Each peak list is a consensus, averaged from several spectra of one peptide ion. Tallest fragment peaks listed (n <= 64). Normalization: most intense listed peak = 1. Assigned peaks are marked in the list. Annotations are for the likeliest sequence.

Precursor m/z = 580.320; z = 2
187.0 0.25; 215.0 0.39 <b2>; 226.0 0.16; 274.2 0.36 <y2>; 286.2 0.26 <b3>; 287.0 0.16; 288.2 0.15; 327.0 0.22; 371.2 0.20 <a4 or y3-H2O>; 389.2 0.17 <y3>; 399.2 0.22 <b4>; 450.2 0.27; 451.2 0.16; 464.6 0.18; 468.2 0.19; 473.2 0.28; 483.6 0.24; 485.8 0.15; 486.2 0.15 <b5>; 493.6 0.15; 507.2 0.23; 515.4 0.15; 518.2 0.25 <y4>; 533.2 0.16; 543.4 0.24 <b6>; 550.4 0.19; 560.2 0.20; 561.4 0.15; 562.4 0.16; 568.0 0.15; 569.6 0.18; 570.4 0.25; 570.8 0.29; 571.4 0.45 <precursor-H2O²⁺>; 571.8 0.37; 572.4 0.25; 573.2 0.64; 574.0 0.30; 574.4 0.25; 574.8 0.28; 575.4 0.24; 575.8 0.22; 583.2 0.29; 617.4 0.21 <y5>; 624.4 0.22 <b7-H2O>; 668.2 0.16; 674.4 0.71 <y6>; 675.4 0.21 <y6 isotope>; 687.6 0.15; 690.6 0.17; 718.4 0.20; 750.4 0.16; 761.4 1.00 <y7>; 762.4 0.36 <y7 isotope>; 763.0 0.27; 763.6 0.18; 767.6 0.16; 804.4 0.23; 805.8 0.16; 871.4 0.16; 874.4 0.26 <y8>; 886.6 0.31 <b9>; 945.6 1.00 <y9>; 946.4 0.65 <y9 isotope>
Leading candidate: TIAISGVEDVR 99%
Calculated mass: 1158.6245 Da
Bonds covered: 8 of 10

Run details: Taxonomy: Danio rerio. Which fragmentation method? CID. Low-resolution MS/MS; allow 0.5 m/z on fragment masses.